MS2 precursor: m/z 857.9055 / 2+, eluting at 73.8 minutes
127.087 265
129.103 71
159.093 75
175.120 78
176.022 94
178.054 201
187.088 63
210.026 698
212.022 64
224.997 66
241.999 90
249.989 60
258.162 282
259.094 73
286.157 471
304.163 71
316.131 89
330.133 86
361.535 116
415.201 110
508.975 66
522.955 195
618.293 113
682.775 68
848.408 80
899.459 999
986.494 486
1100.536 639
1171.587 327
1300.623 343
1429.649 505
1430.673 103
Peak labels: {"y1": 175.120, "y2": 304.163, "y5": 618.293, "y8": 899.459, "y9": 986.494, "y10": 1100.536, "y11": 1171.587, "y12": 1300.623, "y13": 1429.649, "b2": 286.157, "b3": 415.201, "a2": 258.162, "internal EE": 259.094, "internal WE": 316.131, "internal EEA": 330.133, "immonium W": 159.093}
Peptide call: VWEEANSPALNAEER (secure, 99%)
Modifications: none | Molecular formula: C73H111N21O27 | Calculated monoisotopic mass: 1713.7958 Da | Precursor mass error: +0.4 ppm | Residues whose order the peaks leave open: V1-W2, P8-L10, N11-E13

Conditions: Peptides were produced with trypsin as the protease. The measurements were made on Q Exactive.